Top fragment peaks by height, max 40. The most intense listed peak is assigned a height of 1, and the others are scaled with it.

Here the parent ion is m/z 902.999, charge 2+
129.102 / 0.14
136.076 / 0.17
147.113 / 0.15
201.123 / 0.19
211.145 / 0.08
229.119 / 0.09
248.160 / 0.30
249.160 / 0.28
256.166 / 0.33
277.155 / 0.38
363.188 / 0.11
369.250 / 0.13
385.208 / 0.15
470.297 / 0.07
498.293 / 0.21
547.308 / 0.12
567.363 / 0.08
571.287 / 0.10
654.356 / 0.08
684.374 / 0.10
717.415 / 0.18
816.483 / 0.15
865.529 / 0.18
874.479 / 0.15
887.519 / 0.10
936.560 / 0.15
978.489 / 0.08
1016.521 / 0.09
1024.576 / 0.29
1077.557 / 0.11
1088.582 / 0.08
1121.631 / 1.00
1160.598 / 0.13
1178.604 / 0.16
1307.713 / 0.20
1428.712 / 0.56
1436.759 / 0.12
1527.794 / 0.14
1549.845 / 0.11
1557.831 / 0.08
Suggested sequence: AALLEWPHAVGIALDTK (99%)
Mods: none; Explained intensity: 59%; Bond coverage: 12 of 16; Protein match: Pyruvate kinase (NEMVEDRAFT_v1g157664, A7RER9); Protein positions: 97-113; Measured neutral mass: 1803.983 Da; Order not fixed by the main ion series: A1-L3, G11-I12, A13-L14
Fragment ions: 129.102 y1-H2O, 147.113 y1, 201.123 int. LD-CO, 229.119 int. LD, 248.160 y2, 256.166 b3, 363.188 y3, 369.250 b4, 470.297 a5, 498.293 b5, 547.308 y5, 654.356 y12(2+), 684.374 b6, 717.415 y7, 816.483 y8, 887.519 y9, 1024.576 y10, 1088.582 b10, 1121.631 y11, 1307.713 y12, 1436.759 y13, 1549.845 y14, 1557.831 b15

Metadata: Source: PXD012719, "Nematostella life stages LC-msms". Sample organism: Nematostella vectensis. For digestion, trypsin was used. The instrument was Q Exactive. Charge deconvolution was applied to those fragments whose charge was readable.